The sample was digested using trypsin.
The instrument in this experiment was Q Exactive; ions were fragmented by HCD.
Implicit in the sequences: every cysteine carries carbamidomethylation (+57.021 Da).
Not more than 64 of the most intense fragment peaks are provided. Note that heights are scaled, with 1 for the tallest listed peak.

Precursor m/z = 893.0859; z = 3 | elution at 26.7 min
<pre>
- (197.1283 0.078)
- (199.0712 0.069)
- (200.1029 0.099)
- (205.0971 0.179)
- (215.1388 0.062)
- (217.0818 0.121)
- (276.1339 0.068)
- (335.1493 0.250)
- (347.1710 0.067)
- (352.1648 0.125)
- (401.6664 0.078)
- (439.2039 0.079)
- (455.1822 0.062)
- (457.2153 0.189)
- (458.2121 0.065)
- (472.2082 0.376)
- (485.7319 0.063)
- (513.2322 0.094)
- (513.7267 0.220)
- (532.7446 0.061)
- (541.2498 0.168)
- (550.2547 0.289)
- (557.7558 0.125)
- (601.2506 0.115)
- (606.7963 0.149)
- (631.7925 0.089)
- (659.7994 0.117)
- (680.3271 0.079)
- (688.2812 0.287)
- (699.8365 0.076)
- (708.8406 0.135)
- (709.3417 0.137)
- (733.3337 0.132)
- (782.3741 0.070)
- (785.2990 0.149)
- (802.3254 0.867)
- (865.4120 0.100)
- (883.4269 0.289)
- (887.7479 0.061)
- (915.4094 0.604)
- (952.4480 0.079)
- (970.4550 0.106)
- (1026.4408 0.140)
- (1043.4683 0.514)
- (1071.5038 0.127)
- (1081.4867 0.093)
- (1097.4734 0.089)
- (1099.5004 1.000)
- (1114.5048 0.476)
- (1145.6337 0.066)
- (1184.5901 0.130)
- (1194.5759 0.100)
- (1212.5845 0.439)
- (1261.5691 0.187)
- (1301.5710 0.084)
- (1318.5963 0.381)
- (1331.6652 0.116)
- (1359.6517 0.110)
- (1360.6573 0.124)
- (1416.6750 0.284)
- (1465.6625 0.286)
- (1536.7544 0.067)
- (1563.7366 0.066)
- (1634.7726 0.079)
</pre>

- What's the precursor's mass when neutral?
  That works out to 2676.236 Da: (m/z − 1.00728) × 3.

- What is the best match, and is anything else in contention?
  ENGRPLTDSEIFGFAQINSEHCR (99%)

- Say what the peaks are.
  1099.5004 = b10; 802.3254 = y6; 915.4094 = y7; 1043.4683 = y8; 1114.5048 = y9; 1212.5845 = b11; 1318.5963 = y11; 472.2082 = y3; 883.4269 = b8; 550.2547 = b10++; 688.2812 = y5; 1465.6625 = y12; 1416.6750 = b13; 335.1493 = y2; 513.7267 = y8-NH3++; 457.2153 = b4; 1261.5691 = y10; 205.0971 = int FG; 541.2498 = b10-H2O++; 606.7963 = b11++; 785.2990 = y6-NH3; 1026.4408 = y8-NH3; 709.3417 = b13++ isotope; 708.8406 = b13++; 733.3337 = y12++; 1184.5901 = a11; 1071.5038 = a10; 352.1648 = int FGF; 557.7558 = y9++; 1360.6573 = b12 isotope; 217.0818 = int TD; 659.7994 = y11++; 1331.6652 = a12; 601.2506 = y4; 1359.6517 = b12; 970.4550 = b9; 1194.5759 = b11-H2O; 865.4120 = b8-H2O; 200.1029 = int AQ; 513.2322 = y8-H2O++; 1081.4867 = b10-H2O; 1097.4734 = y9-NH3; 1301.5710 = y11-NH3; 1634.7726 = b15; 439.2039 = b4-H2O; 680.3271 = b12++; 952.4480 = b9-H2O; 197.1283 = int LT-H2O; 401.6664 = y6++; 699.8365 = b13-H2O++; 782.3741 = b14++; 199.0712 = int TD-H2O; 276.1339 = int GFA; 347.1710 = int FAQ; 1563.7366 = b14; 458.2121 = y7++; 485.7319 = b9++; 215.1388 = int LT; 455.1822 = y3-NH3

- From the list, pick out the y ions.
  y2, y3, y4, y5, y6, y7, y8, y9, y10, y11 and y12.

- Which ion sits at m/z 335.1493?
  m/z 335.1493 corresponds to y2, i.e. the last 2 residues (CR), charge 1+.